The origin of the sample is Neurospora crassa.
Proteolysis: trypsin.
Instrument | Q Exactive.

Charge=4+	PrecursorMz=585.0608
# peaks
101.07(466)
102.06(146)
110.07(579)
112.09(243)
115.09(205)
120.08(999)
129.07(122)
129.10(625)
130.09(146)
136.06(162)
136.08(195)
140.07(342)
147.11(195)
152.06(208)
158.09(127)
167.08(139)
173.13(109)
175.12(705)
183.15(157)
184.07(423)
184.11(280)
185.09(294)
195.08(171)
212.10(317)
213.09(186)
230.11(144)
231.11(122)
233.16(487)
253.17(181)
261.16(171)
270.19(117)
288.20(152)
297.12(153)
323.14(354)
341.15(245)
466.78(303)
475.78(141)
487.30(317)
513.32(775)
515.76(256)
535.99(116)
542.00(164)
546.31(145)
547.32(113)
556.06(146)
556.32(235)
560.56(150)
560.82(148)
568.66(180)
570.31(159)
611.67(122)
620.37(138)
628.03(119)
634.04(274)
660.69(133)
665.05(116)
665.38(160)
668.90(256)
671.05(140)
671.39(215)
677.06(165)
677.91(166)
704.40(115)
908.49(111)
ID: QTQFEIRPPPIPPRS[Phospho]PVAAR
Estimated probability: 0.90
Mods: phosphorylation on S15
Error: -0.6 ppm
Explained intensity: 41%
Backbone bonds with an ion: 7 of 19
From protein: DNA repair protein rad9 (NCU00470, U9W3J3)
Protein positions: 354-373
Measured neutral mass: 2336.214 Da
Order taken from the database: Q1-T2, I6-I11, P12-S15, P16-A19
Explained peaks:
y1: 175.12
y5: 513.32
y9++: 515.76
y15+++: 568.66
y16+++: 611.67
y17+++: 660.69
b2: 230.11
y1-NH3: 158.09
y9-H3PO4++: 466.78
y12-H3PO4++: 620.37
y13-H3PO4++: 668.90
y16-NH3++: 908.49
b2-H2O: 212.10
b2-NH3: 213.09
b3-NH3: 341.15
a1: 101.07
prec-H3PO4++++: 560.56
int FEIR: 546.31
imm E: 102.06
imm R-NH3: 112.09
imm F: 120.08
prec-H3PO4++++ isotope: 560.82